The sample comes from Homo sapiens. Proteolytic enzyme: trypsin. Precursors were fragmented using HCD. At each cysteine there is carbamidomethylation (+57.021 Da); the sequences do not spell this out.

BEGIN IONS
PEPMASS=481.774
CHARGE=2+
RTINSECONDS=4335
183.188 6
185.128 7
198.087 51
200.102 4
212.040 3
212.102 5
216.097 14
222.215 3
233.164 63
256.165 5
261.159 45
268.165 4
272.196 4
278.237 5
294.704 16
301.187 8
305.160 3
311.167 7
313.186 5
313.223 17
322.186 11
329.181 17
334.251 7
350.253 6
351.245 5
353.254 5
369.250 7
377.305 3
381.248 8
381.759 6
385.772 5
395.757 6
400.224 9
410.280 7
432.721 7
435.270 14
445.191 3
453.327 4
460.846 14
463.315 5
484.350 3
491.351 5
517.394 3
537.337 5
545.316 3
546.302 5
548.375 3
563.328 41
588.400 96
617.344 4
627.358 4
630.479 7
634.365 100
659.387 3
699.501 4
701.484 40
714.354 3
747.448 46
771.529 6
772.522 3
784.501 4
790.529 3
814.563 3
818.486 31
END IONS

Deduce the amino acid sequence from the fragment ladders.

The precursor m/z of 481.774 at charge 2+ translates to a neutral mass of 961.533 Da.

Reading the y ions from the C-terminus, with water plus a proton (19.018) as the start:
y2 322.186: +303.168 = a gap consistent with F + R
y3 435.270: +113.084 = L/I
y4 563.328: +128.058 = Q
y5 634.365: +71.037 = A
y6 747.448: +113.083 = L/I
y7 818.486: +71.038 = A
From the final y ion to the whole peptide (MH+): 144.05 = a gap consistent with G + S

The b-ion series, read from the N-terminus, with a start of 1.007 (one proton):
b2 216.097: +215.090 = a gap consistent with N + T, or Q + S
b3 329.181: +113.084 = L/I

So far the sequence reads <gap 144.05>ALAQL<gap 303.168>, with masses in place of the unread parts. L = Leu or Ile.

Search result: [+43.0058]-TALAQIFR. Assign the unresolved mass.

The gap of 144.05 is [+43.0058]-T, calculated 144.053.
The gap of 303.168 is FR, calculated 303.170.
Its calculated mass is 961.535 Da, and the precursor gives 961.533.

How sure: 99%
Peak identities: [(322.186, "y2"), (435.270, "y3"), (563.328, "y4"), (634.365, "y5"), (747.448, "y6"), (818.486, "y7"), (216.097, "b2"), (329.181, "b3"), (305.160, "y2-NH3"), (545.316, "y4-H2O"), (546.302, "y4-NH3"), (617.344, "y5-NH3"), (198.087, "b2-H2O"), (311.167, "b3-H2O"), (301.187, "a3"), (185.128, "int(AL)"), (200.102, "int(AQ)"), (233.164, "int(IF-CO)"), (256.165, "int(ALA)"), (261.159, "int(IF)"), (313.186, "int(LAQ)")]